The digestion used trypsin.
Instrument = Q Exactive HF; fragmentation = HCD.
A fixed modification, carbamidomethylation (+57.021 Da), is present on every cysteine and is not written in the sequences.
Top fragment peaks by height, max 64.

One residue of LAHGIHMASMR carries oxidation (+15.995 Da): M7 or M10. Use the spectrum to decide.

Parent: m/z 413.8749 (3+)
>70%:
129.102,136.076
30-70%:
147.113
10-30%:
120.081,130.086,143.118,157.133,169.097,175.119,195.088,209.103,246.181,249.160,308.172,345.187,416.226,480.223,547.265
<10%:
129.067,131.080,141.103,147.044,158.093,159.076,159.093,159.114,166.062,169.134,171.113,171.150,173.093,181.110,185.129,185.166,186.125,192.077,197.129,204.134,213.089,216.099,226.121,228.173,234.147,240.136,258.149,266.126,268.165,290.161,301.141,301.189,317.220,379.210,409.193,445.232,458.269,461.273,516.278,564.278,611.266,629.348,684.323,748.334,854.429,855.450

The peptide is LAHGIHMASM(+15.99)R, with the modification on M10. A modification at M10 accounts for y3 at 409.193, b8²⁺ at 416.226 and y4 at 480.223, whereas one at M7 does not.

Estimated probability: 0.98
Fragment ions: 416.226 -> b8²⁺; 175.119 -> y1; 157.133 -> a2; 547.265 -> y5-CH4SO; 345.187 -> y3-CH4SO; 480.223 -> y4; 684.323 -> y6-CH4SO; 854.429 -> y8-CH4SO; 611.266 -> y5; 379.210 -> b4; 185.129 -> b2; 158.093 -> y1-NH3; 409.193 -> y3; 748.334 -> y6; 629.348 -> b6